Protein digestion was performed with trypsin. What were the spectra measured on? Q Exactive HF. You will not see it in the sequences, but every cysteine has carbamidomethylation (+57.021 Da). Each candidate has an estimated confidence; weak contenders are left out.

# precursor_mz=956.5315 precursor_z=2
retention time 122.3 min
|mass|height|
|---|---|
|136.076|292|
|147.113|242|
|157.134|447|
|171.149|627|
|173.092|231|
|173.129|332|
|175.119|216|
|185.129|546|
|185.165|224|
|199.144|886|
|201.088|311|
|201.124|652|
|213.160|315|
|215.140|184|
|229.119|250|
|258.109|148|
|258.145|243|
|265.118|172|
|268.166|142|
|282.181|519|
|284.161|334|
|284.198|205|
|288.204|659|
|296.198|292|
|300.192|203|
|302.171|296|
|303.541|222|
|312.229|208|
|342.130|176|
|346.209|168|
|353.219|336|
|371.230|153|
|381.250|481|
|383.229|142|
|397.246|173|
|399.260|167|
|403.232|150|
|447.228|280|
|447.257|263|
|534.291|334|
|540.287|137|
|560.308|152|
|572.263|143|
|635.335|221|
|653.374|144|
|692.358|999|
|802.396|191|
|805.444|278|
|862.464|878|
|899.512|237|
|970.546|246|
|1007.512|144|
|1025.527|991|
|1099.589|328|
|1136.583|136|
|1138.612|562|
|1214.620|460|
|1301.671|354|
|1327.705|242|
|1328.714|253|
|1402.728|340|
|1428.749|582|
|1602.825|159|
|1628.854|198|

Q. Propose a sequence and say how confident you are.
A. ALVSITLDEAFVIHDLR, 0.99

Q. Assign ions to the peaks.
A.
mz,ion
288.204,y2
1428.749,y12
185.129,b2
282.181,internal LVS-18
1214.620,y10
157.134,a2
353.219,b4-18
284.161,internal SIT-18
1099.589,y9
302.171,internal SIT
1328.714,y11 iso1
970.546,y8
1327.705,y11
899.512,y7
175.119,y1
284.198,b3
300.192,internal LVS
1628.854,y14
371.230,b4
403.232,y3
653.374,y5
540.287,y4